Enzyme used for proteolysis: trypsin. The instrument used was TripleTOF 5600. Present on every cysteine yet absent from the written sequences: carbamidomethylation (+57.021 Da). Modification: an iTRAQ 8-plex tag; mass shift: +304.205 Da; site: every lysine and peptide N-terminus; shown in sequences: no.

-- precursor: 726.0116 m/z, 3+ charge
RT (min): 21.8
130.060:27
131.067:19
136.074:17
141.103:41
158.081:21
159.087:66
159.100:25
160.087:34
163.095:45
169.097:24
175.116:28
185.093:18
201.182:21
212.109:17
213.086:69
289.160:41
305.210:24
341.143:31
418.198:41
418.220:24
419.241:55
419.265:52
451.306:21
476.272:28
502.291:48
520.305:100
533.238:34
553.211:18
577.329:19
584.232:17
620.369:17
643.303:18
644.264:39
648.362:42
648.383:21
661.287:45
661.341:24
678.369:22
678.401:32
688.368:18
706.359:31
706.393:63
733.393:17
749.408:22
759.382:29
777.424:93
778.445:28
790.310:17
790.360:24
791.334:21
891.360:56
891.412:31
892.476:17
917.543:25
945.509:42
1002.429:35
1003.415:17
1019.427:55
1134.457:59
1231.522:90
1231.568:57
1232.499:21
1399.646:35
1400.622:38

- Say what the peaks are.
    175.12 y1
  289.16 y2
  418.20 y3
  533.24 y4
  661.29 y5
  1019.43 y8
  1134.46 y9
  1231.52 y10
  520.31 b2
  706.39 b3
  777.42 b4
  945.51 b6
  644.26 y5-NH3
  1002.43 y8-NH3
  502.29 b2-H2O
  688.37 b3-H2O
  678.40 a3
  341.14 int PDQ
  305.21 tag ion

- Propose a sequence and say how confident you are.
  * NTWAPAPDQTEQDENR, 0.99

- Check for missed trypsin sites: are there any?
  The peptide contains none.

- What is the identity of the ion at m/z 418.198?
  m/z 418.198 is y3: the last 3 residues (ENR), charge 1+.

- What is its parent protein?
  Nbr1 FW domain-containing protein (ILRUN, A0ABI8A5N4), residues 241 to 256.

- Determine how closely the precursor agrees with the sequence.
  Theory gives m/z 726.0118; the error is then -0.3 ppm.